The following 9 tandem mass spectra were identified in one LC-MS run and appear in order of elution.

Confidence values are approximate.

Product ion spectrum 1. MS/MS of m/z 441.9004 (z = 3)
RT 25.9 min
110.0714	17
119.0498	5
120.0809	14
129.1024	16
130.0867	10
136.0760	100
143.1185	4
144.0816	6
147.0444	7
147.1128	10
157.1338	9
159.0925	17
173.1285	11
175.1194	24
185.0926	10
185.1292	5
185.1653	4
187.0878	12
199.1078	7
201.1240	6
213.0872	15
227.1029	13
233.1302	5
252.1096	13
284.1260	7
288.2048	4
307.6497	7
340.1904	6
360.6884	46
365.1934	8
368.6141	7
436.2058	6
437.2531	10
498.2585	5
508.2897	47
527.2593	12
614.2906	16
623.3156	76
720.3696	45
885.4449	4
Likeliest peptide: VPELTGLSGEGHK - high, 90%
Mods: none
Formula: C57H94N16O20
Monoisotopic mass: 1322.6830 Da
Bond coverage: 4 of 12
Order not shown by the fragments: V1-L4, T5-L7, G9-H12
What each peak is: 147.1128 is y1 +K, 527.2593 is y5, 614.2906 is y6 +S, 307.6497 is y6²⁺, 885.4449 is y9 +TGL, 129.1024 is y1-H2O, 130.0867 is y1-NH3, 110.0714 is immonium H

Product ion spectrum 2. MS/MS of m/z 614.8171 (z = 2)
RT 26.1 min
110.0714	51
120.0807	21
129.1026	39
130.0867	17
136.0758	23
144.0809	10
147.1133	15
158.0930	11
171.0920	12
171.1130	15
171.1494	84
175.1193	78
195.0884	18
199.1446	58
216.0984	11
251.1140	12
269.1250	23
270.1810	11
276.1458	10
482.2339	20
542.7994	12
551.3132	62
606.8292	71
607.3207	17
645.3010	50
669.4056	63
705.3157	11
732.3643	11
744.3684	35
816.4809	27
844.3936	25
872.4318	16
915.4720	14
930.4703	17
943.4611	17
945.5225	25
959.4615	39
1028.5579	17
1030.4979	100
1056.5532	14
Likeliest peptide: VVASQVYGYSR - very high, 99%
Mods: none
Formula: C55H85N15O17
Monoisotopic mass: 1227.6248 Da
Bond coverage: 7 of 10
Order not shown by the fragments: G8-S10
What each peak is: 175.1193 is y1 +R, 482.2339 is y4 +GYS, 645.3010 is y5 +Y, 744.3684 is y6 +V, 872.4318 is y7 +Q, 959.4615 is y8 +S, 1030.4979 is y9 +A, 199.1446 is b2 +VV, 270.1810 is b3 +A, 158.0930 is y1-NH3, 171.1494 is a2, 171.1130 is int VA, 216.0984 is int SQ, 136.0758 is immonium Y

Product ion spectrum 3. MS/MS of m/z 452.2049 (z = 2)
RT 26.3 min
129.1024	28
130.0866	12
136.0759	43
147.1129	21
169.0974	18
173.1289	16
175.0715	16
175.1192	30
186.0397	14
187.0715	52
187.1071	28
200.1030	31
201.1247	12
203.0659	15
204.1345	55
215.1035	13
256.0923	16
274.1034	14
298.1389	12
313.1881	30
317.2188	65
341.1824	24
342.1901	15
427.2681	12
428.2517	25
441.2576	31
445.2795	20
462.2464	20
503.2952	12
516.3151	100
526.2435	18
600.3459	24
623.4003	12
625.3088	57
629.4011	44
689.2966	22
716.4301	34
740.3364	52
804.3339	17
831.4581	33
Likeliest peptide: VDYGM[Oxidation]FR - very high, 99%
Mods: oxidation on M5
Formula: C40H58N10O12S
Monoisotopic mass: 902.3956 Da
Bond coverage: 4 of 6
Order not shown by the fragments: G4-F6
What each peak is: 175.1192 is y1 +R, 526.2435 is y4 +GM[Oxidation]F, 689.2966 is y5 +Y, 804.3339 is y6 +D, 215.1035 is b2 +VD, 462.2464 is y4-CH4SO, 625.3088 is y5-CH4SO, 740.3364 is y6-CH4SO, 187.1071 is a2, 136.0759 is immonium Y

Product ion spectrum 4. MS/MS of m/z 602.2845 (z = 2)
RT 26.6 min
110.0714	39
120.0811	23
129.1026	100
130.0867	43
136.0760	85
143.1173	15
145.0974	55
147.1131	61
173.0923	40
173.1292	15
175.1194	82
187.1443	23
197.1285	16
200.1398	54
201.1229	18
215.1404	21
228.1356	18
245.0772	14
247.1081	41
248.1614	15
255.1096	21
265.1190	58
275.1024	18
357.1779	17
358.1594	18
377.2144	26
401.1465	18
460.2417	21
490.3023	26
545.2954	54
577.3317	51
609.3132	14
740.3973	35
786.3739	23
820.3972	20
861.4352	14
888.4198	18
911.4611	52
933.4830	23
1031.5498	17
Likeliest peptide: EYGNYSITTR - very high, 99%
Mods: none
Formula: C52H78N14O19
Monoisotopic mass: 1202.5568 Da
Bond coverage: 6 of 9
Order not shown by the fragments: E1-Y2, G3-N4
What each peak is: 175.1194 is y1 +R, 377.2144 is y3 +TT, 490.3023 is y4 +I, 577.3317 is y5 +S, 740.3973 is y6 +Y, 911.4611 is y8 +GN, 275.1024 is b2-H2O, 265.1190 is a2, 136.0760 is immonium Y

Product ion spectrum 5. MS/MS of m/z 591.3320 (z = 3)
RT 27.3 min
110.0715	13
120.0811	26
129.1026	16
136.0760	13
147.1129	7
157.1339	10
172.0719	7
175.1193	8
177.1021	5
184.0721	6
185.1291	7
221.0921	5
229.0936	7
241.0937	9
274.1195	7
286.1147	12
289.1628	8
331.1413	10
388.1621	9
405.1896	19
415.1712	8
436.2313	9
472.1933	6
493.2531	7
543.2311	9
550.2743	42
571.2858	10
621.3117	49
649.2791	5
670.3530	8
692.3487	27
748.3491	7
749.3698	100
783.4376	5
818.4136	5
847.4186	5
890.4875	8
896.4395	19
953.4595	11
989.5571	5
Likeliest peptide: LAAGAHVVGNVLVHESAK - high, 90%
Mods: none
Formula: C78H130N24O23
Monoisotopic mass: 1770.9741 Da
Bond coverage: 6 of 17
Order not shown by the fragments: L1-A2, A3-N10, H14-A17
What each peak is: 147.1129 is y1 +K, 571.2858 is y5, 670.3530 is y6 +V, 783.4376 is y7 +L, 185.1291 is b2 +LA, 890.4875 is b10, 989.5571 is b11 +V, 129.1026 is y1-H2O, 157.1339 is a2, 110.0715 is immonium H

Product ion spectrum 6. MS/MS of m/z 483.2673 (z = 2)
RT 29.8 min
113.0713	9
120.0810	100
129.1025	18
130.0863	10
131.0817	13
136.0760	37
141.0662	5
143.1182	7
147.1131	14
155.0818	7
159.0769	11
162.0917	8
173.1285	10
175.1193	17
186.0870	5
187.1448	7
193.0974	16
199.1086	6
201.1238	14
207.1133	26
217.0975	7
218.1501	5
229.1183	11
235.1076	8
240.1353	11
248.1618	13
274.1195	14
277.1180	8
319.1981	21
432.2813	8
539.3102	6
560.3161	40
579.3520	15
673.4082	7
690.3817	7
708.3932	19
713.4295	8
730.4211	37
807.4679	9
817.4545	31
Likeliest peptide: GTVEFIATK - very high, 99%
Mods: none
Formula: C44H72N10O14
Monoisotopic mass: 964.5229 Da
Bond coverage: 7 of 8
Order not shown by the fragments: G1-T2
What each peak is: 147.1131 is y1 +K, 248.1618 is y2 +T, 319.1981 is y3 +A, 432.2813 is y4 +I, 579.3520 is y5 +F, 708.3932 is y6 +E, 807.4679 is y7 +V, 159.0769 is b2 +GT, 129.1025 is y1-H2O, 130.0863 is y1-NH3, 690.3817 is y6-H2O, 141.0662 is b2-H2O, 240.1353 is b3-H2O, 131.0817 is a2, 173.1285 is int TV-CO, 201.1238 is int TV, 229.1183 is int VE, 277.1180 is int EF, 120.0810 is immonium F

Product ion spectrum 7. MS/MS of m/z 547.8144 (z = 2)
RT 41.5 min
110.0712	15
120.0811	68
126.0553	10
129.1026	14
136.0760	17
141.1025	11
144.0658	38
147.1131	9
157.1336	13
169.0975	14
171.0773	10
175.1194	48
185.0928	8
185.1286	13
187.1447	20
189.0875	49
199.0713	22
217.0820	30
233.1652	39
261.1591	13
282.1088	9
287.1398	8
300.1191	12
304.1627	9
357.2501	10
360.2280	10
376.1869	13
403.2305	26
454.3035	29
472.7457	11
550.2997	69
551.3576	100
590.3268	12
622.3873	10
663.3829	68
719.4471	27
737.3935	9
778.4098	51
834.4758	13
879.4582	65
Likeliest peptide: IFDPAPPPLK - very high, 99%
Mods: none
Formula: C54H83N11O13
Monoisotopic mass: 1093.6172 Da
Bond coverage: 7 of 9
Order not shown by the fragments: I1-F2, P8-L9
What each peak is: 147.1131 is y1 +K, 357.2501 is y3 +PL, 454.3035 is y4 +P, 551.3576 is y5 +P, 622.3873 is y6 +A, 719.4471 is y7 +P, 360.2280 is y7²⁺, 834.4758 is y8 +D, 261.1591 is b2 +IF, 376.1869 is b3 +D, 129.1026 is y1-H2O, 233.1652 is a2, 120.0811 is immonium F
Likely interfering peptide: DTTDLFVER (2+), giving 175.1194 is y1, 217.0820 is b2, 304.1627 is y2, 403.2305 is y3, 550.2997 is y4, 663.3829 is y5, 778.4098 is y6, 879.4582 is y7

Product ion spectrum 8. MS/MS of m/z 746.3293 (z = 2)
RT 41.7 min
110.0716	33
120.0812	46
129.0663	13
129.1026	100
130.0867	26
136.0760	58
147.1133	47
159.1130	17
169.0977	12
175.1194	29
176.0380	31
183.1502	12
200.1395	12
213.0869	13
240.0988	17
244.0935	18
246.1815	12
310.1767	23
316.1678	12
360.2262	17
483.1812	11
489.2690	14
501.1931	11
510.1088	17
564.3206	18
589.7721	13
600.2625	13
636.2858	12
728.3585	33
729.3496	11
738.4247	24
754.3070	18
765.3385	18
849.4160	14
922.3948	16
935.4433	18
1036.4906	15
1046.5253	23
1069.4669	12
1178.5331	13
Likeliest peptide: GADPDTGLEGSMWR - high, 90%
Mods: none
Formula: C62H94N18O23S
Monoisotopic mass: 1490.6460 Da
Bond coverage: 6 of 13
Order not shown by the fragments: G1-A2, P4-D5, G7-L8, E9-W13
What each peak is: 175.1194 is y1 +R, 765.3385 is y6, 935.4433 is y8 +GL, 1036.4906 is y9 +T, 129.0663 is b2 +GA, 244.0935 is b3 +D

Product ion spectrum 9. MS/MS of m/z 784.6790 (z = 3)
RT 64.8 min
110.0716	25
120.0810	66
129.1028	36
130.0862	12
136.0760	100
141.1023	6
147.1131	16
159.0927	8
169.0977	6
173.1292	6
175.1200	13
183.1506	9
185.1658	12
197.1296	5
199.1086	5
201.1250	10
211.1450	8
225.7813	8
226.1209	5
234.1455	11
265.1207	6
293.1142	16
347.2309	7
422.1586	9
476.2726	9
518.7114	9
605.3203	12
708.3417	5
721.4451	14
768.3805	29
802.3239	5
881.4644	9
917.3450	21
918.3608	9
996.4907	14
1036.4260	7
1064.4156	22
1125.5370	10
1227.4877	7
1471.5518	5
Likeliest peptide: MQEHFEDFYEDIYEELSK - high, 90%
Mods: none
Formula: C106H146N22O37S
Monoisotopic mass: 2350.9940 Da
Bond coverage: 12 of 17
Order not shown by the fragments: M1-E6
What each peak is: 147.1131 is y1 +K, 234.1455 is y2 +S, 347.2309 is y3 +L, 476.2726 is y4 +E, 605.3203 is y5 +E, 768.3805 is y6 +Y, 881.4644 is y7 +I, 996.4907 is y8 +D, 1125.5370 is y9 +E, 802.3239 is b6, 917.3450 is b7 +D, 1064.4156 is b8 +F, 1227.4877 is b9 +Y, 1471.5518 is b11 +ED, 129.1028 is y1-H2O, 130.0862 is y1-NH3, 1036.4260 is a8, 173.1292 is int LS-CO, 201.1250 is int LS, 265.1207 is int YE-CO, 293.1142 is int YE, 422.1586 is int YEE, 110.0716 is immonium H, 120.0810 is immonium F, 136.0760 is immonium Y

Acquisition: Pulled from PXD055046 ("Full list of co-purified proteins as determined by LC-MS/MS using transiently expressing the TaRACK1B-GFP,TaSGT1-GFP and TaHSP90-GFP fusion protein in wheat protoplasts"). The origin of the sample is Triticum aestivum. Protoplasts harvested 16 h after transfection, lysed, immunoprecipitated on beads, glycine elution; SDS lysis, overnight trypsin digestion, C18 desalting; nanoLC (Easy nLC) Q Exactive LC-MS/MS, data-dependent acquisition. Proteolysis: trypsin. Fragmentation method: HCD.